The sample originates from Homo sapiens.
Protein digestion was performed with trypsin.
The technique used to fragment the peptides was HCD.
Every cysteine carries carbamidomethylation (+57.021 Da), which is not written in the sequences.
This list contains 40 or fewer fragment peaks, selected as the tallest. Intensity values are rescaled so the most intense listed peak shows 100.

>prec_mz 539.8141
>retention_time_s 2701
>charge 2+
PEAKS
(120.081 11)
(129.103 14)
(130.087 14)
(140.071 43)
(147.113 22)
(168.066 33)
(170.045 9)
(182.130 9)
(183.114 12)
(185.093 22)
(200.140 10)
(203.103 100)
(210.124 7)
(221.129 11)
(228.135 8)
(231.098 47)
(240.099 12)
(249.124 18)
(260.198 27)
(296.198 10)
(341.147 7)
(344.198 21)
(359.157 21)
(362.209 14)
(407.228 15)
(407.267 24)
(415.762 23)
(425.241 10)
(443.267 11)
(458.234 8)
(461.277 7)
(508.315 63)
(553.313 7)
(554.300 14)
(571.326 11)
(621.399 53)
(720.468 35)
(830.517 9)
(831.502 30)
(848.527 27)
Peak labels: a2 (203.10), y4 (508.32), y5 (621.40), b2 (231.10), y6 (720.47), y7-NH3 (831.50), y2 (260.20), y7 (848.53), y3 (407.27), y7-H2O 2+ (415.76), y1 (147.11), int. ITF-H2O (344.20), b3 (359.16), int. TF (249.12), int. ITF (362.21), y1-H2O (129.10), y1-NH3 (130.09), immonium F (120.08), int. TF-CO (221.13), int. QV-CO (200.14), y7-H2O (830.52), int. QV (228.14), int. VITF (461.28), b3-H2O (341.15)
Best match: TEQVITFLK 99%
Calculated mass: 1077.6070 Da | Share of listed intensity explained: 73% | Backbone bonds with an ion: 7 of 8 | Source protein: Serine/threonine-protein phosphatase 6 regulatory subunit 2 (PPP6R2, O75170) | Location: 136-144